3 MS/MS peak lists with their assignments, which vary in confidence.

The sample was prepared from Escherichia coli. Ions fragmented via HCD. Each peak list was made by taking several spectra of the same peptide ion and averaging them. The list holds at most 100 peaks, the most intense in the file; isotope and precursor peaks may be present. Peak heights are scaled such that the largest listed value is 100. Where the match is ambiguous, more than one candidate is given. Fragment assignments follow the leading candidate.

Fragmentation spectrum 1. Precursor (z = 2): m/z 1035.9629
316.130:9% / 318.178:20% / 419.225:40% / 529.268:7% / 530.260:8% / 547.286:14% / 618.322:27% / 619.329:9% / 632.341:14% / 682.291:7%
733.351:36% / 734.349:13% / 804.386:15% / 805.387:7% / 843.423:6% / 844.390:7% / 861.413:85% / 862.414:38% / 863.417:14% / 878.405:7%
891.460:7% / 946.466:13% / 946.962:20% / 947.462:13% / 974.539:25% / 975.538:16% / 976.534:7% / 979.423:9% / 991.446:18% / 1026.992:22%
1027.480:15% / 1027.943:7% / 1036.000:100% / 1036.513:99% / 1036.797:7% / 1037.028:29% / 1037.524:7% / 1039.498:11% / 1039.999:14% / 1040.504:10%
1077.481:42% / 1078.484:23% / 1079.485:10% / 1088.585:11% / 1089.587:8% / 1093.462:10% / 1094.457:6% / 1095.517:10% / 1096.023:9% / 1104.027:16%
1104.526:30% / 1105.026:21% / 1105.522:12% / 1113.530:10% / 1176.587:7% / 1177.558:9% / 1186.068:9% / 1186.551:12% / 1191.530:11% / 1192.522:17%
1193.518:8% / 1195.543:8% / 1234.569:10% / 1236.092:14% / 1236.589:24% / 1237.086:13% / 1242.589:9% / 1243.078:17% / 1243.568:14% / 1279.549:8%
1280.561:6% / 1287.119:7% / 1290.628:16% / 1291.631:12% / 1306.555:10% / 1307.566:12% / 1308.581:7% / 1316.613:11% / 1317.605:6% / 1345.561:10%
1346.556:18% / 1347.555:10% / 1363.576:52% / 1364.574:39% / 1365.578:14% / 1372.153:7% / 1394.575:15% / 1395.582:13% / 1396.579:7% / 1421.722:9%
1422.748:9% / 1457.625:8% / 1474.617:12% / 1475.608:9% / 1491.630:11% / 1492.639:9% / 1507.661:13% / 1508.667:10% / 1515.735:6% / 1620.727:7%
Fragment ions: y8 = 979.42; y9 = 1093.46; y10 = 1279.55; y11 = 1394.58; y12 = 1507.66; y13 = 1620.73; y14(2+) = 861.41; y9+i = 1094.46; y10+i = 1280.56; y11+i = 1395.58; y11+2i = 1396.58; y12+i = 1508.67
First choice: SFN[Deamidated]TIIDWNSC[Carbamidomethyl]TAEQQR
Estimated probability: 99%
Competing matches: none found
Elemental formula: C87H131N25O32S
Intensity explained: 12%
Backbone bonds with an ion: 7 of 16
Order not fixed by the main ion series: S1-N3, S10-R17

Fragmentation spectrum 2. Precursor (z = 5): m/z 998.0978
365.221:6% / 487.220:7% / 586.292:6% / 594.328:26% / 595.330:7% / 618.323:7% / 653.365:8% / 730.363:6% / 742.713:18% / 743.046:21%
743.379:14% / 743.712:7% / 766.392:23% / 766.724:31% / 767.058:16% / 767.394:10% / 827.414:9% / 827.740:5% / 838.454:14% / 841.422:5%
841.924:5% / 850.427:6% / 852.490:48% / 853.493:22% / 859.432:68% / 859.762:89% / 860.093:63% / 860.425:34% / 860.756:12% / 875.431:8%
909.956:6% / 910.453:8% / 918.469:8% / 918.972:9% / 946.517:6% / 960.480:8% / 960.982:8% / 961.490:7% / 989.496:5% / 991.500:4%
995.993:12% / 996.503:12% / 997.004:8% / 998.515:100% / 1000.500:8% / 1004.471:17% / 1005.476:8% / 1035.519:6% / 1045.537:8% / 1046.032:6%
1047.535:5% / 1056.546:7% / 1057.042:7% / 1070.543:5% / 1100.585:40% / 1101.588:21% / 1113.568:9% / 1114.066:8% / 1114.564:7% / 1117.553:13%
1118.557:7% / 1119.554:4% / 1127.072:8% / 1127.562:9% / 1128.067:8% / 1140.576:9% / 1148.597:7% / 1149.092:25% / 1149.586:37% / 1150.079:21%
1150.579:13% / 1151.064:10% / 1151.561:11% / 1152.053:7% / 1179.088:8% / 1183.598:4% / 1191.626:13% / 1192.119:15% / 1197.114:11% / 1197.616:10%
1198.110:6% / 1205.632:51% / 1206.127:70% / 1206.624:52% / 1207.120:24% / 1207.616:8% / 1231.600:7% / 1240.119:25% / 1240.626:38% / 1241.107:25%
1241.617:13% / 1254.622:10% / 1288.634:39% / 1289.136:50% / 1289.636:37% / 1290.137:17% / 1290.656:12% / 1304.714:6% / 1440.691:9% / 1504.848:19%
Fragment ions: y5 = 618.32; y7 = 875.43; y8 = 1004.47; y9 = 1117.55; y10 = 1254.62; y11 = 1440.69; y13(2+) = 841.42; y14(2+) = 909.96; y15(2+) = 960.48; y16(2+) = 995.99; y17(2+) = 1045.54; y18(2+) = 1127.07; y20(2+) = 1240.12; y21(2+) = 1288.63; y21(3+) = 859.43; b10 = 1035.52; b11 = 1148.60; b16(2+) = 918.47; b18(2+) = 1056.55; b33(3+) = 1290.66; y20-NH3(2+) = 1231.60; b17-NH3(2+) = 991.50; b18-H2O(2+) = 1047.54; b20-H2O(2+) = 1140.58; b21-H2O(2+) = 1197.11; internal-PPEY = 487.22; internal-PPEYV = 586.29; y13(2+)+i = 841.92; y21(3+)+i = 859.76; y21(3+)+2i = 860.09; y21(3+)+3i = 860.43; y14(2+)+i = 910.45; b16(2+)+i = 918.97; y15(2+)+i = 960.98; y15(2+)+2i = 961.49; y16(2+)+i = 996.50; y16(2+)+2i = 997.00; y8+i = 1005.48; y17(2+)+i = 1046.03; b18(2+)+i = 1057.04; y9+i = 1118.56; y9+2i = 1119.55; y18(2+)+i = 1127.56; y18(2+)+2i = 1128.07; b21-H2O(2+)+i = 1197.62; b21-H2O(2+)+2i = 1198.11; y20(2+)+i = 1240.63; y20(2+)+2i = 1241.11; y20(2+)+3i = 1241.62; y21(2+)+i = 1289.14; y21(2+)+2i = 1289.64; y21(2+)+3i = 1290.14
First choice: SASAFNTDKLLWLNHHYIN[Deamidated]ALPPEYVATHLQWHIEQENIDTR
Estimated probability: 50%
Competing matches: SASAFNTDKLLWLN[Deamidated]HHYINALPPEYVATHLQWHIEQENIDTR [40%]
Positional isomers that this scan does not fully resolve.

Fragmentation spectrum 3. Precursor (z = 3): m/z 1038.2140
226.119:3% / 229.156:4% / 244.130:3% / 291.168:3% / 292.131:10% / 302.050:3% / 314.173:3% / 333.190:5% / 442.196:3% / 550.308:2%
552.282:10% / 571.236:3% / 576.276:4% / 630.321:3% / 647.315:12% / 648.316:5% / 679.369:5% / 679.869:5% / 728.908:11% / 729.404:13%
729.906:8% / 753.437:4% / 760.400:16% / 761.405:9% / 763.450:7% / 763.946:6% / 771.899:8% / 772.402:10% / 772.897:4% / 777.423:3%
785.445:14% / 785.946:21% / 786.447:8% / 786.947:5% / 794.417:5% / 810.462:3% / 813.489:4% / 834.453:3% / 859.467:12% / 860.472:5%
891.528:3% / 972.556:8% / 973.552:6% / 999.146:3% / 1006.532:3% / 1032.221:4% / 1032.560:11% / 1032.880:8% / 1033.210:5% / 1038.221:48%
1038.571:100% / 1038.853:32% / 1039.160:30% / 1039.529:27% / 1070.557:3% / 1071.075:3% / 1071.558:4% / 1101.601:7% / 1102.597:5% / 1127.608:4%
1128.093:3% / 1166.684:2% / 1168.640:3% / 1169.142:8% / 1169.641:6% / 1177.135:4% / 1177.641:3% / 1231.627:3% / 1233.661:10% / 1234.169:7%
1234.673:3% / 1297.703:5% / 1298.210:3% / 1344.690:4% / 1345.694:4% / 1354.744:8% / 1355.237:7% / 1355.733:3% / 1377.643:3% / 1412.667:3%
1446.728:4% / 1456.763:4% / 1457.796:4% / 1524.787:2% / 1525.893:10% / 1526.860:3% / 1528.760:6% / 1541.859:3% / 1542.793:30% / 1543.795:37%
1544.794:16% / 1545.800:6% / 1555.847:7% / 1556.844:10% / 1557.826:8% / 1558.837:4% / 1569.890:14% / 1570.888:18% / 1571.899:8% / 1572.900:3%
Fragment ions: y3 = 333.19; y5 = 576.28; y6 = 647.32; y7 = 760.40; y8 = 859.47; y9 = 972.56; y10 = 1101.60; y12 = 1345.69; y13 = 1446.73; y14 = 1543.80; y14(2+) = 772.40; y22(2+) = 1169.14; y24(2+) = 1297.70; y25(2+) = 1354.74; b3 = 292.13; b13(2+) = 679.37; b14(2+) = 728.91; b15 = 1569.89; b15(2+) = 785.45; b19(2+) = 1006.53; b20(2+) = 1071.08; b21(2+) = 1127.61; b22(2+) = 1177.14; b23(2+) = 1233.66; b6-NH3 = 630.32; b22-NH3(2+) = 1168.64; parent-H2O(3+) = 1032.22; parent-NH3(3+) = 1032.56; parent(3+) = 1038.22; parent(2+) = 1556.84; y6+i = 648.32; b13(2+)+i = 679.87; b14(2+)+i = 729.40; b14(2+)+2i = 729.91; y7+i = 761.41; y14(2+)+i = 772.90; b15(2+)+i = 785.95; b15(2+)+2i = 786.45; b15(2+)+3i = 786.95; y8+i = 860.47; y9+i = 973.55; parent-NH3(3+)+i = 1032.88; parent-NH3(3+)+2i = 1033.21; parent(3+)+i = 1038.57; y10+i = 1102.60; b21(2+)+i = 1128.09; y22(2+)+i = 1169.64; b22(2+)+i = 1177.64; b23(2+)+i = 1234.17; b23(2+)+2i = 1234.67; y24(2+)+i = 1298.21; y25(2+)+i = 1355.24; y25(2+)+2i = 1355.73; y14+i = 1544.79; y14+2i = 1545.80; b15+i = 1570.89; b15+2i = 1571.90; b15+3i = 1572.90
First choice: SGFINKEGTRPAVVIPTN[Deamidated]EELVIAQDASR
Estimated probability: 99%
Competing matches: none found
Elemental formula: C135H222N38O46
Intensity explained: 68%
Backbone bonds with an ion: 16 of 28
Order not fixed by the main ion series: S1-F3, K6-E7, G8-V13, N18-E19, Q25-D26, A27-R29